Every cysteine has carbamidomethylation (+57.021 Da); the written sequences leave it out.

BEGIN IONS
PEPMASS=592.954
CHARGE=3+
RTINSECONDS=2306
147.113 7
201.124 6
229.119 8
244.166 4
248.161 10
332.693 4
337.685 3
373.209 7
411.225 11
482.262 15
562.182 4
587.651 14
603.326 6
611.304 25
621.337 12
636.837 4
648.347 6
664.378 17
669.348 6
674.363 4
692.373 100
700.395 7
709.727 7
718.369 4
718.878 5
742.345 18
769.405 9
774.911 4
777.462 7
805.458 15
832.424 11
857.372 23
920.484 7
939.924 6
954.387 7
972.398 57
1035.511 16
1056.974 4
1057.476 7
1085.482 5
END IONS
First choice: YRISTAIDDMEAYTK (99%)
Modifications: none
Calculated monoisotopic mass: 1775.8400 Da
Intensity explained: 78%
From protein: Deoxynucleoside triphosphate triphosphohydrolase SAMHD1 (SAMHD1, Q9Y3Z3)
Protein positions: 407-421
Precursor neutral mass: 1775.840 Da
Ion assignments: y1 at 147.11; IS internal at 201.12; ID internal at 229.12; y2 at 248.16; b6-H2O^2 at 337.69; ISTA internal at 373.21; y3 at 411.23; y4 at 482.26; b5-H2O at 603.33; y5 at 611.30; b5 at 621.34; a6 at 664.38; b6-H2O at 674.36; b6 at 692.37; y6 at 742.35; a7 at 777.46; b7 at 805.46; y7 at 857.37; b8 at 920.48; y8-H2O at 954.39; y8 at 972.40; b9 at 1035.51; y9 at 1085.48

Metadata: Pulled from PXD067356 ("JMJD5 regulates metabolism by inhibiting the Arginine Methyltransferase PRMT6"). The study's record names Homo sapiens and Mus musculus. The sample: genotype: JMJD5 wild type. Protein digestion was performed with trypsin. The fragmentation method was HCD, and the measurements were made on Orbitrap Fusion Lumos.